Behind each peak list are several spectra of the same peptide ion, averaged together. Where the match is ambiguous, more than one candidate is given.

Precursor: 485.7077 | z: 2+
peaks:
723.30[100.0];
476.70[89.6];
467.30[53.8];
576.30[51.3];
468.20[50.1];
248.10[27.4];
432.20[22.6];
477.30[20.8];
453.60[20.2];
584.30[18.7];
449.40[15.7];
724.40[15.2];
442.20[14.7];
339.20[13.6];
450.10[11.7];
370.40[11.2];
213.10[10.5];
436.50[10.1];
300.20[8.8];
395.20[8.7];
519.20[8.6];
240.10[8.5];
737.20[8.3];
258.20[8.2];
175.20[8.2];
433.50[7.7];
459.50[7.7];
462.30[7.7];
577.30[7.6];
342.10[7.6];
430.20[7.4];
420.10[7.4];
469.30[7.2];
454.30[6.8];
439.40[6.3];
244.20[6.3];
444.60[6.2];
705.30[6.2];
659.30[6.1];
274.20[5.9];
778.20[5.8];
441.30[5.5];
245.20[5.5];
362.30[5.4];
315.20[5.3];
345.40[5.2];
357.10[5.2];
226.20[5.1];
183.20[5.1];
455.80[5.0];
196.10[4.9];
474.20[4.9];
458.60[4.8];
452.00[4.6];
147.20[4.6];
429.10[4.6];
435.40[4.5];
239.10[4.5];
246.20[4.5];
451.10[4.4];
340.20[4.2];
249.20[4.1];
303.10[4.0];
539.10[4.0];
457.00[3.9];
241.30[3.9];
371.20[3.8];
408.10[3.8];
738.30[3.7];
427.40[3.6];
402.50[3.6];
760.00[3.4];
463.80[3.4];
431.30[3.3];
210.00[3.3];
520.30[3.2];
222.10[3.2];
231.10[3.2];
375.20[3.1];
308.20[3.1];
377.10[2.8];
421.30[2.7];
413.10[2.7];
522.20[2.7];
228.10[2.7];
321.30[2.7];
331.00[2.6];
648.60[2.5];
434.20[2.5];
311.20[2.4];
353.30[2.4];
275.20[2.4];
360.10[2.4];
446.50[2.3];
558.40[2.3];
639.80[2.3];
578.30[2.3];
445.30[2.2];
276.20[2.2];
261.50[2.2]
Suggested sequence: SC[Carbamidomethyl]M[Oxidation]GSGTVR
Certainty: 99%
Alternatives: -
PTMs: carbamidomethylation on C2 and oxidation on M3
Elemental formula: C35H63N13O15S2
Calculated mass: 969.4008 Da
Backbone bonds with an ion: 8 of 8
Protein's organism: Schizosaccharomyces pombe
Order not fixed by the main ion series: none
Assigned peaks: {"175.20": "y1", "248.10": "b2", "274.20": "y2", "375.20": "y3", "377.10": "b3-H2O", "395.20": "b3", "432.20": "y4", "442.20": "y8++", "476.70": "prec-H2O++", "519.20": "y5", "520.30": "y5 M+1", "539.10": "b5", "576.30": "y6", "577.30": "y6 M+1", "705.30": "y7-H2O", "723.30": "y7", "724.40": "y7 M+1"}

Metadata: The material is from Schizosaccharomyces pombe. The experiment used CID for fragmentation. MS2 resolution: low (0.5 m/z tolerance).